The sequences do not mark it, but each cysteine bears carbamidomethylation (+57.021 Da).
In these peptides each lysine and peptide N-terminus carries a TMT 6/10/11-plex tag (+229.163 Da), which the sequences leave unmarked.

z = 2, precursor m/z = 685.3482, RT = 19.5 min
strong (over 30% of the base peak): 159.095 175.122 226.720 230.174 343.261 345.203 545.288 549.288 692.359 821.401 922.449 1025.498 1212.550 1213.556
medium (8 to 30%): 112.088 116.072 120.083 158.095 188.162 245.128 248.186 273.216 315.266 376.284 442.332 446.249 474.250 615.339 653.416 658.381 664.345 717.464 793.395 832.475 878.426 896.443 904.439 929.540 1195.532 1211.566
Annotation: y1 175.122, y4 549.288, y7 896.443, y8 1025.498, b1 345.203, b2 474.250, b3 545.288, b4 692.359, b5 821.401, b6 922.449, y1-NH3 158.095, y2-NH3 245.128, y7-H2O 878.426, b6-H2O 904.439, a2 446.249, immonium R-NH3 112.088, immonium F 120.083, immonium W 159.095, whole tag 230.174
Match: DEAFETWSR 0.99
Mods: only the fixed ones
Monoisotopic mass: 1368.6513 Da
Mass error: +22.3 ppm
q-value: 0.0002
Precursor neutral mass: 1368.682 Da
Order not fixed by the main ion series: W7-S8

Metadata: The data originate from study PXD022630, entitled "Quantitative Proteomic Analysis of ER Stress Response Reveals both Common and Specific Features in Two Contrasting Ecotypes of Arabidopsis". The biological material was derived from Arabidopsis thaliana. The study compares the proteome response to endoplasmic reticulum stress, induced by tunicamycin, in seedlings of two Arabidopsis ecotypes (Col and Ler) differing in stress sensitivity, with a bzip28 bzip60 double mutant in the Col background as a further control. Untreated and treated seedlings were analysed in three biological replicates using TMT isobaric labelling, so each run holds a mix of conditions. The sample: material: whole seedlings. Digestion was done with trypsin. Fragmentation by HCD; spectra measured on Q Exactive.